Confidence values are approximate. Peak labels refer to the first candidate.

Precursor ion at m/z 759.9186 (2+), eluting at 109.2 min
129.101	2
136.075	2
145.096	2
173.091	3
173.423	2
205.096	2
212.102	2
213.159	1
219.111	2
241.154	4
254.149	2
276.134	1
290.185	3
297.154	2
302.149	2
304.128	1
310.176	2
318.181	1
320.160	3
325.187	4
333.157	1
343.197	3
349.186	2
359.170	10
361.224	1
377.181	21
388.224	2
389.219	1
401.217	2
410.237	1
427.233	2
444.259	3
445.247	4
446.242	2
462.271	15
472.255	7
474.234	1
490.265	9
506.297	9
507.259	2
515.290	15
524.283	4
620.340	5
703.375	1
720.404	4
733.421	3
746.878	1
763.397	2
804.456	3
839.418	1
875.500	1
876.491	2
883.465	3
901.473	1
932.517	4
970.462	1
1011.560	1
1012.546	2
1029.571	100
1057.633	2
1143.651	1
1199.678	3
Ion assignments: 310.176 -> y2, 506.297 -> y4, 620.340 -> y5, 733.421 -> y6, 804.456 -> y7, 875.500 -> y8, 932.517 -> y9, 1029.571 -> y10, 515.290 -> y10++, 1199.678 -> y12, 173.091 -> b2, 320.160 -> b3, 377.181 -> b4, 490.265 -> b5, 129.101 -> y1-H2O, 1012.546 -> y10-NH3, 302.149 -> b3-H2O, 359.170 -> b4-H2O, 472.255 -> b5-H2O, 145.096 -> a2, 349.186 -> a4, 462.271 -> a5, 205.096 -> int(FG), 212.102 -> int(NP), 219.111 -> int(AF), 276.134 -> int(AFG), 297.154 -> int(PGAA), 318.181 -> int(FGI), 325.187 -> int(INP), 389.219 -> int(AFGI), 410.237 -> int(PGAAI), 474.234 -> int(NPVY), 524.283 -> int(PGAAIN), 136.075 -> Y immonium
Assignment: TAFGIPGAAINPVYK (99%)
Modifications: none; Chemical formula: C72H111N17O19; Intensity explained: 81%; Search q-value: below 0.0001; Observed mass: 1517.823 Da; Residues whose order the peaks leave open: T1-A2, P12-V13, Y14-K15

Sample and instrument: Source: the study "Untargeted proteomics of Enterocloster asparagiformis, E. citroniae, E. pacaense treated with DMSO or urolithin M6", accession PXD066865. The sample: material: cell lysate; treatment: vehicle (DMSO); time: 4 h. Peptides were produced with trypsin as the protease. Acquisition was done on Orbitrap Fusion.